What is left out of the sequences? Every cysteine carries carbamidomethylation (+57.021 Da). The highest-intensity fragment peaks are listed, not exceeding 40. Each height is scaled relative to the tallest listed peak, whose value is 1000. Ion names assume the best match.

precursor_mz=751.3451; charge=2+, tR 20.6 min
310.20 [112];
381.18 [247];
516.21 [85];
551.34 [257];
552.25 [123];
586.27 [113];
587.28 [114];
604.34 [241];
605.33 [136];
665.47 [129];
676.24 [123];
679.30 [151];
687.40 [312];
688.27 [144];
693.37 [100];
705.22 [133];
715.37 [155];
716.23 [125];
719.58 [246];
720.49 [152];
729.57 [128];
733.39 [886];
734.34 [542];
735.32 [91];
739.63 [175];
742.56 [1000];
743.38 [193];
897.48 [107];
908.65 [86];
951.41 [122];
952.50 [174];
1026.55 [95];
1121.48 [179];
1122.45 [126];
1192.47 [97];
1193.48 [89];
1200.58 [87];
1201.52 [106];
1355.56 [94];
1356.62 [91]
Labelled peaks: [(310.20, "y2"), (381.18, "y3"), (551.34, "y5"), (679.30, "y6"), (897.48, "y8"), (1026.55, "y9"), (1200.58, "y11"), (665.47, "y12++"), (951.41, "b9"), (1121.48, "b11"), (1192.47, "b12"), (1355.56, "b13"), (733.39, "y7-NH3"), (587.28, "b6-H2O"), (742.56, "p-H2O++"), (552.25, "y5 M+1"), (734.34, "y7-NH3 M+1"), (1122.45, "b11 M+1"), (1193.48, "b12 M+1"), (1356.62, "b13 M+1")]
First choice: ATESSEM[Oxidation]AQGLAYK
ID confidence: 99%
Modified residues: oxidation on M7; Chemical formula: C62H100N16O25S; Calculated monoisotopic mass: 1500.6766 Da; Precursor mass error: -0.7 ppm; Bond coverage: 9 of 13; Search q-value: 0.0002; Precursor neutral mass: 1500.676 Da; Cleavage: one end was not made by the enzyme

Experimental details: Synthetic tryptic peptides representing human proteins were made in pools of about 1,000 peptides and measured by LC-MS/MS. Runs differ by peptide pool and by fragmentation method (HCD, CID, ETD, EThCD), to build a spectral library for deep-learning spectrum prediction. Sample conditions: run type: standard; material: synthetic tryptic peptide pool. The spectra come from Orbitrap Fusion ETD, and fragmentation was by CID. Low-resolution MS/MS; allow 0.5 m/z on fragment masses. These are synthetic peptides, not a digest.